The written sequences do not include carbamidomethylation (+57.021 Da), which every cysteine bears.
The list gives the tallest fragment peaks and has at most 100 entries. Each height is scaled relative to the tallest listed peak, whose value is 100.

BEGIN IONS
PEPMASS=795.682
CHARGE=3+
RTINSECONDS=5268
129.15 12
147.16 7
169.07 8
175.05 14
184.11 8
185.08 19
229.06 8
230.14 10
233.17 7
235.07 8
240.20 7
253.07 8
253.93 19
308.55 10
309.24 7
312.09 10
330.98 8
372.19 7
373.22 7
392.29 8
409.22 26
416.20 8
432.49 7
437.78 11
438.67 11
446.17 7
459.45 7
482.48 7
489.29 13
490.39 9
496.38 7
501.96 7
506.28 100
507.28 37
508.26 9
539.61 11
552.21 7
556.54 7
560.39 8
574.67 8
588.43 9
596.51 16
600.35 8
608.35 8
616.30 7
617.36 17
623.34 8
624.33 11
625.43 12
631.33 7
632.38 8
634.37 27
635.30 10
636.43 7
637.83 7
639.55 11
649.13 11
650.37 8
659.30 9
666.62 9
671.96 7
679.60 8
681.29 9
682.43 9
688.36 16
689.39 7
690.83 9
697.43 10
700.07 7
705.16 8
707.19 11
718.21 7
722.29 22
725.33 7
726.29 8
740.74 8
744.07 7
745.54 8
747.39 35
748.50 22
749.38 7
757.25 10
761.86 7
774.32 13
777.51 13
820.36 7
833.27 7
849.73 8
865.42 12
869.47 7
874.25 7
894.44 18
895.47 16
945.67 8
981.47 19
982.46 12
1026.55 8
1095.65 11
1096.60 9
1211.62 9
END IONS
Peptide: NNS[Phospho]RAVS[Phospho]TANDNSFLQPPHR - 45%; else NNS[Phospho]RAVSTANDNS[Phospho]FLQPPHR - 35%; else NNS[Phospho]RAVST[Phospho]ANDNSFLQPPHR - 15%
The peaks do not settle the modification site.
From protein: Beta-glucan synthesis-associated protein KRE6 (KRE6, P32486)
Location: 110-129
Species: Saccharomyces cerevisiae
Matched peaks, taking the likeliest candidate: 175.05 y1 +R; 409.22 y3 +PH; 506.28 y4 +P; 634.37 y5 +Q; 747.39 y6 +L; 894.44 y7 +F; 981.47 y8 +S; 1095.65 y9 +N; 229.06 b2 +NN; 552.21 b4 +S[Phospho]R; 623.34 b5 +A; 722.29 b6 +V; 392.29 y3-NH3; 489.29 y4-NH3; 616.30 y5-H2O; 624.33 b6-H3PO4; 697.43 b13-H3PO4^2; 312.09 y2 or b5^2; 588.43 b10^2 or y15^3; 507.28 y4 iso1; 635.30 y5 iso1; 748.50 y6 iso1; 982.46 y8 iso1; 1096.60 y9 iso1

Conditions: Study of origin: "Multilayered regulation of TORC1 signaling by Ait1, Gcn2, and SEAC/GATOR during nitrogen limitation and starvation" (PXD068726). The specimen is from Saccharomyces cerevisiae. The study examines how the TORC1 regulators Ait1, Gcn2 and SEAC/GATOR tune TORC1 signalling in budding yeast as cells shift from glutamine to proline medium and then to complete nitrogen starvation. Phosphoproteomics, with total protein measured from the enrichment flow-through, is compared across mutant strains and nitrogen conditions. Proteins reduced/alkylated (TCEP, iodoacetamide), digested with LysC then trypsin, C18 desalted, phosphopeptides enriched with Ti(IV)-IMAC (flow-through kept for total protein); label-free LC-MS/MS on Orbitrap Fusion Lumos. Cleaved with trypsin. Data were collected on Orbitrap Fusion Lumos. Low-resolution MS/MS; allow 0.5 m/z on fragment masses.